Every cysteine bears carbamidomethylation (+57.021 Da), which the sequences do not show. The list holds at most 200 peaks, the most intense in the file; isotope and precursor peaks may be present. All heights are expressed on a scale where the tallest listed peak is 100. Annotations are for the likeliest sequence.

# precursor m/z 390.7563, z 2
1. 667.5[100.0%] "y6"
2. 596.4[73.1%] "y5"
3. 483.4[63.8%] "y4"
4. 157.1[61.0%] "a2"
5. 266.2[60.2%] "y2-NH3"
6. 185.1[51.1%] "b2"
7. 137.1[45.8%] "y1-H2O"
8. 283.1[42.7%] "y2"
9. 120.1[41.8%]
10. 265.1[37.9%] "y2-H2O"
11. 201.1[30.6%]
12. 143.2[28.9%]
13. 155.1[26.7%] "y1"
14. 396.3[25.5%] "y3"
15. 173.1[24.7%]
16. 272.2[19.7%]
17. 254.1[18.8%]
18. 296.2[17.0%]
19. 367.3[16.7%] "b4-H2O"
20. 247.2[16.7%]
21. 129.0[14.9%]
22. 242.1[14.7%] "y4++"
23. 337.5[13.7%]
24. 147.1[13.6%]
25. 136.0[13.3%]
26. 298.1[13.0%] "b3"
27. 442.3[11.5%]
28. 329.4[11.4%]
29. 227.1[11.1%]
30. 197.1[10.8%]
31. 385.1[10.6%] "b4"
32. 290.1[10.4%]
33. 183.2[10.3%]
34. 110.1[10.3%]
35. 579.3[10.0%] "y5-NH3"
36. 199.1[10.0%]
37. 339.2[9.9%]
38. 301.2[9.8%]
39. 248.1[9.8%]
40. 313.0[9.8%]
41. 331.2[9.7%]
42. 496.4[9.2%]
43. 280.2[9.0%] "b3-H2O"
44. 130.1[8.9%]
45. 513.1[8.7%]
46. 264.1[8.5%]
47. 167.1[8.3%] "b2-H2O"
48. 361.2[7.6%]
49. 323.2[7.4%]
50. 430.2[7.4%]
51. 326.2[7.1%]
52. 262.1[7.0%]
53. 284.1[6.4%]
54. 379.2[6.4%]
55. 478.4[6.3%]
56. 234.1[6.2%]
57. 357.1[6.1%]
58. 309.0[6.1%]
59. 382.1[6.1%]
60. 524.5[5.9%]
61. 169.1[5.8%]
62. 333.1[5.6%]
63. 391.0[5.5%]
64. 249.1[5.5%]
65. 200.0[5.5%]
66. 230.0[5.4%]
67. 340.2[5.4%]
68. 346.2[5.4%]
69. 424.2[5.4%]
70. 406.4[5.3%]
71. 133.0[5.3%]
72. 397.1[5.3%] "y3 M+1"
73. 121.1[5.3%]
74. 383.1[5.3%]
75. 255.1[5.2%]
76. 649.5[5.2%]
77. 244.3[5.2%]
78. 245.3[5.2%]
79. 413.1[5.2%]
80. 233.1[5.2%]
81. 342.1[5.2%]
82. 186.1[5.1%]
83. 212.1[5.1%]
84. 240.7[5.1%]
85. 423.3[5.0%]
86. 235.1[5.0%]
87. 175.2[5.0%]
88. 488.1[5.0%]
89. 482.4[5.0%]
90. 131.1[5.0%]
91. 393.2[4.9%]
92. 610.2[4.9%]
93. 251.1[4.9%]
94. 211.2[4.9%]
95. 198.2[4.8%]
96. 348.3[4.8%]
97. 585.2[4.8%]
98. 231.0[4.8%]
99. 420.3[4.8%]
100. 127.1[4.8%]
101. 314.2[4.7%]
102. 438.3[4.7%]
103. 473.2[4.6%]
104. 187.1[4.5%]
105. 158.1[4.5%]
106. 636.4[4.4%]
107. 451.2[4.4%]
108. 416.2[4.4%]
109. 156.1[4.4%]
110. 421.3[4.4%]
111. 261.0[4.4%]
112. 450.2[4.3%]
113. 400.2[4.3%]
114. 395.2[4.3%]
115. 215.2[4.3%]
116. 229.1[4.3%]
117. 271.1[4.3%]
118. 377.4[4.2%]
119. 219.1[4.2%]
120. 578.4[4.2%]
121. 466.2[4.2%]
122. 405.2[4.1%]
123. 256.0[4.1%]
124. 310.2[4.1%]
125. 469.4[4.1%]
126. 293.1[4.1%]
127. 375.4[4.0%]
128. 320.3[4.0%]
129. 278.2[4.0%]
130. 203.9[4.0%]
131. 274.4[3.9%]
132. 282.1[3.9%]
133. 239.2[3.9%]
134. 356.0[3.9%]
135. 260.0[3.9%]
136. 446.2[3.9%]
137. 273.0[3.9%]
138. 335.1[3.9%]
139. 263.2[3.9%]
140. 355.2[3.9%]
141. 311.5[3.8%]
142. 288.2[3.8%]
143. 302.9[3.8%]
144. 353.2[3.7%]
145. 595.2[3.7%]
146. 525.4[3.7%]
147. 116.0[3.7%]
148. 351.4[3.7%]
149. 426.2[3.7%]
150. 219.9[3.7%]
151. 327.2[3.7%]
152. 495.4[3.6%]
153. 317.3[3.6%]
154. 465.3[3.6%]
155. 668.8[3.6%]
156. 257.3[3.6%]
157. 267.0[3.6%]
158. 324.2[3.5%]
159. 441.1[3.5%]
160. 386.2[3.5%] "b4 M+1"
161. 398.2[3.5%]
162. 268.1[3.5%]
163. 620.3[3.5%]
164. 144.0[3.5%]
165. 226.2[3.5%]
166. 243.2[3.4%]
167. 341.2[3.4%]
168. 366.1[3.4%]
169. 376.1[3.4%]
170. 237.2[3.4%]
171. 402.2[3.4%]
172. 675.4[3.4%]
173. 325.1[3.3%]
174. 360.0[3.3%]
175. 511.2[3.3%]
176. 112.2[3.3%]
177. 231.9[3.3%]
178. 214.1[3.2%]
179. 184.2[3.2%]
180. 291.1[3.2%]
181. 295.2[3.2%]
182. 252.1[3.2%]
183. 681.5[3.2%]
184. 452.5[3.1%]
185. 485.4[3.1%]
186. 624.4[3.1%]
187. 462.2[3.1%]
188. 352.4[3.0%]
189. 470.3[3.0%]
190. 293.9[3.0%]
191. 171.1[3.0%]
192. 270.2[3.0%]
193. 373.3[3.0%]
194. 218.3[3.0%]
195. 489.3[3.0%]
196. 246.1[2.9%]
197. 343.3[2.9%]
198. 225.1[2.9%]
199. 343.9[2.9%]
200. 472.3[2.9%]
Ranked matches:
1. IALSIQK(+8.01) (0.99)
Modifications: a heavy SILAC label on K7 | Theoretical neutral mass: 779.4996 Da | Mass error: -2.0 ppm | Intensity explained: 39% | Bonds covered: 6 of 6 | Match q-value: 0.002 | Source protein: Protein Smaug homolog 2 (SAMD4B, Q5PRF9) | Protein's organism: Homo sapiens

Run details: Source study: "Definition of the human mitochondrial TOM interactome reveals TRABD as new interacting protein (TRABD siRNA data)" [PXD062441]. The sample comes from Homo sapiens. Sample conditions: strain: HEK293 Flp-In T-REx; material: whole cell lysate; medium: SILAC DMEM high glucose with 10% dialyzed FBS; time: 72 h after siRNA transfection; silac mix: TRABD siRNA versus non-targeting siRNA. The peptides come from proteins digested with trypsin. Peptides were fragmented with HCD and the spectra were recorded on Orbitrap Ascend. Low-resolution MS/MS; allow 0.5 m/z on fragment masses.